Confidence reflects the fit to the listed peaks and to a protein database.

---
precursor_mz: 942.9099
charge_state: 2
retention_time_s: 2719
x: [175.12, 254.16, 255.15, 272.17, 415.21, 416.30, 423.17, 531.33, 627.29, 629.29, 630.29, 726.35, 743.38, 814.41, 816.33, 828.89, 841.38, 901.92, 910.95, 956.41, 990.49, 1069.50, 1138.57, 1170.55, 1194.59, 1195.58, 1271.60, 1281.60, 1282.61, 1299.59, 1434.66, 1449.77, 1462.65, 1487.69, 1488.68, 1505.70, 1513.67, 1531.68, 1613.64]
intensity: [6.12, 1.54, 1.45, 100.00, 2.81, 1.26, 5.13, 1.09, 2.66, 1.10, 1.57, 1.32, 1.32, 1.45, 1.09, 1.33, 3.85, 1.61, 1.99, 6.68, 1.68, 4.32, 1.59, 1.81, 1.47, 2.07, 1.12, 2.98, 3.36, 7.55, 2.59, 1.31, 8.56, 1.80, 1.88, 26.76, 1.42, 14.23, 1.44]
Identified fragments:
175.12 y1 +R
272.17 y2 +P
423.17 y3 +C(triox)
816.33 y6 +TEY
415.21 b4
627.29 b6 +PD
726.35 b7 +V
841.38 b8 +D
956.41 b9 +D
1069.50 b10 +I
1170.55 b11 +T
1299.59 b12 +E
1462.65 b13 +Y
1613.64 b14 +C(triox)
254.16 y2-H2O
255.15 y2-NH3
1271.60 a12
1434.66 a13
Likeliest peptide: SGNRPDVDDITEYC(triox)PR [0.90]
Precursor error: +5.1 ppm | Bond coverage: 11 of 15 | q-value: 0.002 | Protein: Receptor-interacting serine/threonine-protein kinase 1 (RIPK1, Q13546) | Taxon: Homo sapiens | Neutral mass: 1883.805 Da | Order taken from the database: S1-R4, P5-D6

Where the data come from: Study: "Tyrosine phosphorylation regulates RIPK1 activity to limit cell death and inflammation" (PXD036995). Species: Homo sapiens. Sample conditions: strain: HEK293T; material: cells; genotype: overexpression of Flag-tagged human RIPK1; treatment: anti-Flag pull-down of Flag-RIPK1; extract: anti-Flag immunoprecipitate, in-gel tryptic digest. Peptides were generated by digestion with trypsin. Peptides were fragmented with HCD and the spectra were recorded on Orbitrap Fusion.